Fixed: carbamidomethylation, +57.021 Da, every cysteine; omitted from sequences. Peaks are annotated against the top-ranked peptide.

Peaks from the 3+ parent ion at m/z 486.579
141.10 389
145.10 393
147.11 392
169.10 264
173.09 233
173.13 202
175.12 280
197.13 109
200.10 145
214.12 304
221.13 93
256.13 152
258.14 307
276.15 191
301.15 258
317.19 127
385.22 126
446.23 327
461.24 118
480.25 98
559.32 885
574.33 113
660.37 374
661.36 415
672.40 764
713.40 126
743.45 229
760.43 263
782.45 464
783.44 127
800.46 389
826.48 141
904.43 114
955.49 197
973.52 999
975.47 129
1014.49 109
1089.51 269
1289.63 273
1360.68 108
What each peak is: y1+ +K 147.11; y2+ +E 276.15; y5+ +IRD 660.37; y7+ +ED 904.43; y8+ +A 975.47; y9+ +N 1089.51; y11+ +SL 1289.63; y12+ +A 1360.68; b2+ +PA 169.10; b3+ +S 256.13; y2-H2O+ 258.14; a2+ 141.10; internal-DIR 385.22
First choice: PASLNAEDIRDEK
Reliability: 0.99
Alternatives: none close
Modified residues: none; Molecular formula: C60H100N18O24; Cleavages seen: 9 of 12; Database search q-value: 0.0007; Source protein: Glucose-6-phosphate 1-dehydrogenase (gspd-1, Q27464); Protein's organism: Caenorhabditis elegans

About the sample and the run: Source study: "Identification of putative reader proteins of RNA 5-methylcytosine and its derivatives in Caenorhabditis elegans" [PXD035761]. The sample derives from Caenorhabditis elegans. Whole-worm lysate pulldown with biotinylated modified RNA baits; TCEP reduction, iodoacetamide alkylation, Lys-C/trypsin digestion, C18 desalting; nano RP-LC (50 cm EASY-Spray C18, 4 h gradient) on Q Exactive, DDA top-15 HCD; MaxQuant, iBAQ. Experimental condition: material: whole worm lysate, RNA bait pulldown; time: gravid adult; medium: NGM plates with E. coli HB101. The protein sample was treated with trypsin for digestion. These spectra were measured on Q Exactive. Where isotope peaks gave a fragment's charge, it was converted to its singly charged m/z.